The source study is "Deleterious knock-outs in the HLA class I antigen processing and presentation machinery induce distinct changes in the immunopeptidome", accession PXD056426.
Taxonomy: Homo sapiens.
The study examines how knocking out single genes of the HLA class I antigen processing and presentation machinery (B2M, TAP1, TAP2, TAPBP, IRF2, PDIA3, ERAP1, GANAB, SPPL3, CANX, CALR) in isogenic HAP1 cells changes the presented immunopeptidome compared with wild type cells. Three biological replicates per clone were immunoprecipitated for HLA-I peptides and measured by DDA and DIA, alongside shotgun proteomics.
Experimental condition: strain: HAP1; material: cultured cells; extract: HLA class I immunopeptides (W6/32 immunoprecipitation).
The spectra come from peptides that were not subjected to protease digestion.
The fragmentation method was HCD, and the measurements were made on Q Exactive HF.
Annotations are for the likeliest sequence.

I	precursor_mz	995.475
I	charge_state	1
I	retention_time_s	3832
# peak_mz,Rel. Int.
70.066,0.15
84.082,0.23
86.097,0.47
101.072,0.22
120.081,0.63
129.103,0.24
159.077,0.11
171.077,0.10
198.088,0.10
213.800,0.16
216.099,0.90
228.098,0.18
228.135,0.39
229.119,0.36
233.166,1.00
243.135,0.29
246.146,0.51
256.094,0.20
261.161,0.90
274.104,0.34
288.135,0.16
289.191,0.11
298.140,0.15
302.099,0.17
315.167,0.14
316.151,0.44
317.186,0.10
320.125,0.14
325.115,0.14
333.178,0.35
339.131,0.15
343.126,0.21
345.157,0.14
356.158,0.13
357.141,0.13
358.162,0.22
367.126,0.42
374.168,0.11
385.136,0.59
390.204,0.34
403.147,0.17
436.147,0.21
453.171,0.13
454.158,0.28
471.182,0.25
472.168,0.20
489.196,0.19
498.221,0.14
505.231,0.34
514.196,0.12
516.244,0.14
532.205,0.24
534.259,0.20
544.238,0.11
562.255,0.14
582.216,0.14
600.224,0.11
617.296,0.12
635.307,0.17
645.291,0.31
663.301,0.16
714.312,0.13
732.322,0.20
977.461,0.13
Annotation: y2 +QV = 246.146, y3 +S = 333.178, b2 +FL = 261.161, b3 +E = 390.204, b4 +D = 505.231, b5 +G = 562.255, b6 +T = 663.301, y2-18 = 228.135, y3-18 = 315.167, b5-18 = 544.238, b6-18 = 645.291, b7-18 = 732.322, a2 = 233.166, a5 = 534.259, a6 = 635.307, parent-18 = 977.461, int DGT-18 = 256.094, int DGT = 274.104, int EDG = 302.099, int LED = 358.162, int GTSQ = 374.168, int EDGT = 403.147, L/I immonium = 86.097, Q immonium = 101.072, F immonium = 120.081
Leading candidate: FLEDGTSQV (99%)
Modified residues: none | Chemical formula: C43H66N10O17 | Intensity explained: 49% | Bond coverage: 6 of 8 | Observed mass: 994.468 Da